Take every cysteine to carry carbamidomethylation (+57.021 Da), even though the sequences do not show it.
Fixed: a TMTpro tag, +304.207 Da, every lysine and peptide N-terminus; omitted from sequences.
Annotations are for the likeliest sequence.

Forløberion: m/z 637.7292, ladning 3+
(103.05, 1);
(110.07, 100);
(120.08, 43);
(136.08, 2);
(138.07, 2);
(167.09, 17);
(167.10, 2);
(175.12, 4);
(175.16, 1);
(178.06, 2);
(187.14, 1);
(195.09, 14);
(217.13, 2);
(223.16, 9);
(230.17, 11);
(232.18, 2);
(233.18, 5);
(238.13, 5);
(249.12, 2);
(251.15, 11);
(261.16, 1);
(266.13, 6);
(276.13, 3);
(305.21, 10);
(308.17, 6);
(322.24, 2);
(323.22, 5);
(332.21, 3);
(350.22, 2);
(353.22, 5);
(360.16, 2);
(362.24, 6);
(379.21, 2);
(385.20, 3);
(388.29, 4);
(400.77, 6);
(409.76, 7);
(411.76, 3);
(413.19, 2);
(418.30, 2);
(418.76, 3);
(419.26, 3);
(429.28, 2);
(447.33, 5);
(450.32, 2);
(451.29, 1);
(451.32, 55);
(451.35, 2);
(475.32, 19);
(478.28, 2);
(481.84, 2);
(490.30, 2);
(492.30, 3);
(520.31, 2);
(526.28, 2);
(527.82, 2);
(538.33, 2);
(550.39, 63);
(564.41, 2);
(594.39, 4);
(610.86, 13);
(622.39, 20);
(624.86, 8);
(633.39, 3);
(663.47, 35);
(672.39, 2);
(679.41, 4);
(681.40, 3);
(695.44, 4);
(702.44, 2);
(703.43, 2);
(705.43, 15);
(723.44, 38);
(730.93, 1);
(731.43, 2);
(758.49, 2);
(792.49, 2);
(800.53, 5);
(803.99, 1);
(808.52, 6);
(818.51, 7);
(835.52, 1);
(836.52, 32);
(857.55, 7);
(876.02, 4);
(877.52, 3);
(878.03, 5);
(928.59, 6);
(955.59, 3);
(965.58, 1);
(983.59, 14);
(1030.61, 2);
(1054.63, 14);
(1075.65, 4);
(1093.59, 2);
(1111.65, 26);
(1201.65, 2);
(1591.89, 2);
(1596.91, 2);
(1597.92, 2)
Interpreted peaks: 110.07 immonium H | 120.08 immonium F | 167.09 internal-GH-CO | 195.09 internal-GH | 223.16 internal-HL-CO | 249.12 internal-FT | 251.15 internal-HL | 261.16 internal-LF | 266.13 internal-AGH | 276.13 internal-FAG | 305.21 whole tag | 308.17 internal-GHL | 350.22 internal-HLV | 362.24 b1 | 379.21 internal-AGHL | 400.77 y4^2+ | 413.19 internal-FAGH | 429.28 y5^2+ | 447.33 a2 | 451.32 y1 | 475.32 b2 | 538.33 y7^2+ | 550.39 y2 | 594.39 a3 | 622.39 b3 | 624.86 b9^2+ | 663.47 y3 | 672.39 b10-H2O^2+ | 681.40 b10^2+ | 695.44 a4 | 705.43 b4-H2O | 723.44 b4 | 730.93 b11^2+ | 731.43 b11^2+ 13C | 800.53 y4 | 808.52 a5 | 818.51 b5-H2O | 836.52 b5 | 857.55 y5 | 928.59 y6 | 955.59 a6 | 965.58 b6-H2O | 983.59 b6 | 1054.63 b7 | 1075.65 y7 | 1111.65 b8
Possible identities:
  GLFTLFAGHLVK, probability 99%
Molecular formula: C80[13C]14H149N17[15N]4O20
Mass error: +1.0 ppm
Explained intensity: 80%
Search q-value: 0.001
Measured neutral mass: 1910.166 Da

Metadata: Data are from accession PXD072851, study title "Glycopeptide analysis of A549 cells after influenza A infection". The enzyme used for digestion was trypsin. How were the ions fragmented? By HCD.